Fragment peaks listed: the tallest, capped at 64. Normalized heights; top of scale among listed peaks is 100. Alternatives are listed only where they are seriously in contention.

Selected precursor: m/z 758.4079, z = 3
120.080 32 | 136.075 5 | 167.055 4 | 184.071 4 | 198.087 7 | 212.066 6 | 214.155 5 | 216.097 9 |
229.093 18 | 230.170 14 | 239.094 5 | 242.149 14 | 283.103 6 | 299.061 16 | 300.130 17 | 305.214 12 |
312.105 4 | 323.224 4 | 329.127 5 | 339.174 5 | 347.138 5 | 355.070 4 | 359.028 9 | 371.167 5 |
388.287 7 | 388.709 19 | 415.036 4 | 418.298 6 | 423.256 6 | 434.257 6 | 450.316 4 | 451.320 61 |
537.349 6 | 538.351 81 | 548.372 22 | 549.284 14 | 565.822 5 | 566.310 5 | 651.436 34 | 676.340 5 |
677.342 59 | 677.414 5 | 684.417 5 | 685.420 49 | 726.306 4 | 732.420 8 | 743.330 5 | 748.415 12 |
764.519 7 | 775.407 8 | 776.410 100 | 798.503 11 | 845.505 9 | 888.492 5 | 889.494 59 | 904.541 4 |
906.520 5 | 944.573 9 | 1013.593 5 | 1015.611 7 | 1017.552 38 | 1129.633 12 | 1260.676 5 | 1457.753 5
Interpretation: NNAASEGVLASFFNSLLSK[TMTpro] [good, 90%]
Modified residues: a TMTpro tag on K19
Elemental formula: C95[13C]7H162N24[15N]2O32
Calculated mass: 2272.2024 Da
Matched intensity: 31%
Bonds covered: 8 of 18
Protein: Cytoplasmic dynein 1 light intermediate chain 2 (Dync1li2, Q6PDL0)
Order not fixed by the main ion series: S5-V8, L9-S15
Assignments: 120.080 (imm. F); 212.066 (b2-NH3); 229.093 (b2); 283.103 (b3-NH3); 300.130 (b3); 305.214 (tag ion); 371.167 (b4); 451.320 (y1); 538.351 (y2); 651.436 (y3); 726.306 (b8-NH3); 743.330 (b8); 764.519 (y4)

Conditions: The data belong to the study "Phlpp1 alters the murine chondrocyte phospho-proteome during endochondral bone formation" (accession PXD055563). The sample derives from Mus musculus. Recorded for this sample: material: chondrocytes; extract: total protein (unenriched); fraction: 08. Proteins were subjected to digestion with trypsin. Acquisition instrument: Orbitrap Fusion Lumos.